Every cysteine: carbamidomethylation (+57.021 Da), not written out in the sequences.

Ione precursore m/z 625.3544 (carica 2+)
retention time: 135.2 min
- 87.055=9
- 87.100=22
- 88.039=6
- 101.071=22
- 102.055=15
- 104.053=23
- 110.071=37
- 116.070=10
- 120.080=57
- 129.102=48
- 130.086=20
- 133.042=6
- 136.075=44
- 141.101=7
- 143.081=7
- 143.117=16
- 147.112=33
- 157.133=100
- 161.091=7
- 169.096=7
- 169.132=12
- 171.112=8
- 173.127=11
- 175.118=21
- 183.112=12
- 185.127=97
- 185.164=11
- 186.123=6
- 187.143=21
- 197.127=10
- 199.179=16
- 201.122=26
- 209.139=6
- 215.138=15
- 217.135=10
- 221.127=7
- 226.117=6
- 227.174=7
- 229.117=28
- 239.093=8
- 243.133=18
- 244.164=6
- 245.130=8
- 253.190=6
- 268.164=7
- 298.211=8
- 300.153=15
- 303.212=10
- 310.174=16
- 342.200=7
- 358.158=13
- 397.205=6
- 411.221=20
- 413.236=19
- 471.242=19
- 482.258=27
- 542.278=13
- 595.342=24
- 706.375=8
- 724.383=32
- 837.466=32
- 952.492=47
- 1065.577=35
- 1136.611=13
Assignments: 147.112 -> y1 +K | 310.174 -> y2 +Y | 411.221 -> y3 +T | 482.258 -> y4 +A | 595.342 -> y5 +I | 724.383 -> y6 +E | 837.466 -> y7 +I | 952.492 -> y8 +D | 1065.577 -> y9 +L | 1136.611 -> y10 +A | 185.127 -> b2 +LA | 298.211 -> b3 +L | 413.236 -> b4 +D | 129.102 -> y1-H2O | 130.086 -> y1-NH3 | 706.375 -> y6-H2O | 157.133 -> a2 | 201.122 -> int LD-CO | 215.138 -> int IE-CO | 229.117 -> int LD | 243.133 -> int IE | 300.153 -> int ALD | 342.200 -> int LDI | 358.158 -> int DIE | 471.242 -> int LDIE | 88.039 -> imm D | 102.055 -> imm E | 136.075 -> imm Y
Putative IDs:
* LALDIEIATYK (99%)
Mods: none
Calculated mass: 1248.6966 Da
Mass error: -1.8 ppm
Matched intensity: 63%
Protein match: Keratin 5 (LOC115584555, A0A671UA90)
Protein positions: 449-459
Order not fixed by the main ion series: none

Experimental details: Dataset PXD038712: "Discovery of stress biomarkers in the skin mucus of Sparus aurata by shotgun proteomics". The sample under study is from Sparus aurata. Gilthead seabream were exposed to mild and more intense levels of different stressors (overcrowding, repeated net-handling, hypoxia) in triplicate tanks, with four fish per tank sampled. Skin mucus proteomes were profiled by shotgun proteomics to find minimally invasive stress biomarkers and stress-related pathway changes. Recorded for this sample: material: skin mucus; treatment: hypoxia. Protein cleavage by trypsin. Data were collected on Q Exactive.